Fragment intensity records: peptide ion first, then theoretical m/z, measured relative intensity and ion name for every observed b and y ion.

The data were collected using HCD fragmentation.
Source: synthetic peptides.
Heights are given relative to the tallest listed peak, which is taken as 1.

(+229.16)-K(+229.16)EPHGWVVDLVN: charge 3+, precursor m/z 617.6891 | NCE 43
133.061; 0.42 y1
232.129; 0.06 y2
294.218; 0.03 b1^2
358.739; 0.20 b2^2
407.265; 0.05 b3^2
475.795; 0.43 b4^2
504.306; 1.00 b5^2
587.428; 0.10 b1
597.345; 0.73 b6^2
646.879; 0.35 b7^2
696.414; 0.10 b8^2
716.471; 0.17 b2
753.927; 0.64 b9^2
810.469; 0.01 b10^2
813.523; 0.02 b3
950.582; 0.02 b4
1007.604; 0.02 b5

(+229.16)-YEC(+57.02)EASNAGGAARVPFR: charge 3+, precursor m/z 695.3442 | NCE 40
175.119; 1.00 y1
210.124; 0.04 y3^2
322.187; 0.05 y2
337.708; 0.03 y5^2
373.227; 0.03 y6^2
393.234; 0.28 b1
408.746; 0.02 y7^2
419.240; 0.52 y3
437.256; 0.03 y8^2
465.767; 0.07 y9^2
501.286; 0.15 y10^2
518.309; 0.27 y4
522.276; 0.56 b2
558.307; 0.07 y11^2
601.823; 0.07 y12^2
637.342; 0.26 y13^2
682.307; 0.46 b3
701.863; 0.06 y14^2
745.447; 0.02 y6
781.878; 0.24 y15^2
783.862; 0.16 b13^2
811.349; 0.88 b4
816.484; 0.02 y7
833.396; 0.02 b14^2
846.400; 0.20 y16^2
873.505; 0.04 y8
881.923; 0.02 b15^2
882.386; 0.46 b5
930.527; 0.10 y9
955.457; 0.23 b16^2
969.419; 0.29 b6
1001.564; 0.07 y10
1083.461; 0.15 b7
1115.607; 0.04 y11
1154.499; 0.04 b8
1202.639; 0.06 y12
1211.520; 0.02 b9
1268.542; 0.03 b10
1273.676; 0.03 y13
1410.616; 0.04 b12

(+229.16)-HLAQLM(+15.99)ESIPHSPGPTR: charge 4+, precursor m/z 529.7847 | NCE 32
175.119; 0.13 y1
184.118; 0.03 b1^2
240.660; 0.23 b2^2
264.150; 0.15 y5^2
276.179; 0.21 b3^2
307.666; 0.04 y6^2
340.208; 0.83 b4^2
367.229; 0.58 b1
373.219; 0.05 y3
376.196; 0.08 y7^2
396.750; 0.21 b5^2
424.722; 0.53 y8^2
430.241; 0.11 y4
470.268; 0.15 b6^2
479.910; 0.04 y13^3
480.313; 0.39 b2
481.264; 0.04 y9^2
501.604; 0.04 b11^3
524.780; 0.10 y10^2
527.294; 1.00 y5
534.789; 0.10 b7^2
551.350; 0.75 b3
578.305; 0.12 b8^2
589.302; 0.15 y11^2
614.326; 0.57 y6
662.819; 0.24 y12^2
679.409; 0.48 b4
719.361; 0.11 y13^2
751.385; 0.17 y7
792.493; 0.11 b5
848.437; 0.88 y8
961.521; 0.04 y9
1048.553; 0.05 y10
1177.596; 0.03 y11
1268.687; 0.01 b9

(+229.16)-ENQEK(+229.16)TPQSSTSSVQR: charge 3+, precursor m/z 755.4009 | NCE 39
175.119; 0.51 y1
359.213; 0.32 b1
473.256; 0.13 b2
489.278; 0.06 y4
538.770; 0.07 y10^2
544.311; 0.55 b5^2
576.310; 0.08 y5
594.835; 1.00 b6^2
601.314; 0.11 b3
677.358; 0.12 y6
707.391; 0.35 b8^2
730.357; 0.32 b4
750.907; 0.18 b9^2
764.390; 0.16 y7
767.923; 0.32 y12^2
794.423; 0.11 b10^2
832.444; 0.09 y13^2
844.946; 0.12 b11^2
851.422; 0.33 y8
888.462; 0.19 b12^2
931.978; 0.24 b13^2
953.495; 0.27 y15^2
979.480; 0.09 y9
981.513; 0.15 b14^2
1045.542; 0.39 b15^2
1076.533; 0.73 y10
1177.581; 0.14 y11

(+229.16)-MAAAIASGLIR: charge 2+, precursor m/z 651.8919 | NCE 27
175.119; 0.97 y1
288.203; 0.05 y2
361.211; 1.00 b1
432.248; 0.53 b2
458.309; 0.06 y4
503.285; 0.37 b3
545.341; 0.13 y5
574.322; 0.31 b4
616.378; 0.18 y6
687.406; 0.22 b5
800.499; 0.15 y8
845.475; 0.07 b7
871.536; 0.21 y9
902.497; 0.15 b8
942.573; 0.35 y10
1015.581; 0.19 b9

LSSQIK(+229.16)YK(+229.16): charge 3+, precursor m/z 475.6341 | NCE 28
201.123; 0.15 b2
376.276; 0.30 y1
416.214; 0.04 b4
448.802; 1.00 y3^2
505.344; 0.72 y4^2
529.298; 0.01 b5
539.339; 0.42 y2
569.373; 0.21 y5^2
612.889; 0.78 y6^2
656.405; 0.79 y7^2
896.597; 0.02 y3
1009.681; 0.01 y4

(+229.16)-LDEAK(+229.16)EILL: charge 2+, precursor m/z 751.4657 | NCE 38
245.186; 0.02 y2
343.254; 0.20 b1
458.281; 0.34 b2
487.313; 0.01 y4
508.313; 0.14 b5^2
572.834; 1.00 b6^2
587.324; 0.14 b3
629.376; 0.71 b7^2
658.361; 0.09 b4
685.918; 0.43 b8^2
844.570; 0.04 y5
915.608; 0.03 y6
1044.650; 0.08 y7
1144.661; 0.02 b6
1159.677; 0.09 y8

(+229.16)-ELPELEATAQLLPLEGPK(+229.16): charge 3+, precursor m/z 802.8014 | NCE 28
376.276; 0.02 y1
435.268; 0.34 y6^2
472.297; 0.03 b2
473.328; 0.12 y2
491.810; 0.07 y7^2
530.350; 0.26 y3
659.393; 0.11 y4
698.392; 0.05 b4
772.477; 0.02 y5
811.476; 0.06 b5
869.529; 1.00 y6
940.519; 0.09 b6
982.613; 0.14 y7
1011.556; 0.11 b7
1095.698; 0.03 y8
1112.604; 0.04 b8
1183.641; 0.05 b9
1223.756; 0.02 y9
1311.699; 0.04 b10
1424.783; 0.04 b11
1537.867; 0.06 b12

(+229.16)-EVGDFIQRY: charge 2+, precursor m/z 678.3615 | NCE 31
182.081; 0.03 y1
338.182; 0.04 y2
359.213; 0.26 b1
458.281; 0.12 b2
466.241; 0.04 y3
515.303; 0.04 b3
579.325; 0.04 y4
587.825; 0.35 b8^2
630.330; 1.00 b4
726.393; 0.83 y5
777.398; 0.49 b5
841.420; 0.03 y6
890.482; 0.32 b6
898.442; 0.16 y7
997.510; 0.23 y8
1018.541; 0.13 b7

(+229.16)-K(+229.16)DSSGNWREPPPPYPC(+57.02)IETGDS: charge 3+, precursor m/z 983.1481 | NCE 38
106.050; 0.07 y1
221.077; 0.22 y2
278.098; 0.04 y3
351.731; 0.31 b2^2
379.146; 0.15 y4
395.247; 0.04 b3^2
438.763; 0.04 b4^2
508.189; 0.04 y5
524.295; 0.27 b6^2
587.428; 0.18 b1
617.335; 0.04 b7^2
621.273; 0.04 y6
695.386; 0.38 b8^2
702.455; 0.49 b2
759.907; 0.44 b9^2
808.433; 0.56 b10^2
856.960; 0.69 b11^2
878.356; 0.16 y8
905.486; 0.55 b12^2
954.012; 0.49 b13^2
1035.544; 1.00 b14^2
1047.583; 0.11 b6
1164.086; 0.13 b16^2
1233.663; 0.05 b7
1235.525; 0.07 y11
1389.764; 0.04 b8
1518.807; 0.09 b9

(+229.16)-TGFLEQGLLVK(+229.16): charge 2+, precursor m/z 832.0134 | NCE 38
331.218; 0.28 b1
376.276; 1.00 y1
388.239; 0.25 b2
475.344; 0.46 y2
508.321; 0.03 y7^2
535.308; 0.57 b3
588.428; 0.36 y3
648.392; 0.34 b4
701.512; 0.10 y4
758.534; 0.33 y5
777.434; 0.43 b5
886.592; 0.19 y6
905.493; 0.23 b6
962.514; 0.32 b7
1015.635; 0.14 y7
1075.599; 0.32 b8
1128.719; 0.08 y8
1188.683; 0.21 b9
1275.787; 0.02 y9
1287.751; 0.11 b10
1332.809; 0.06 y10

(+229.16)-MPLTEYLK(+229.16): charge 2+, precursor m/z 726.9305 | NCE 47
361.211; 1.00 b1
376.276; 0.77 y1
458.263; 0.14 b2
489.360; 0.37 y2
571.348; 0.13 b3
652.423; 0.23 y3
672.395; 0.09 b4
781.466; 0.09 y4
801.438; 0.14 b5
882.513; 0.12 y5
964.501; 0.04 b6
995.597; 0.03 y6
1092.650; 0.09 y7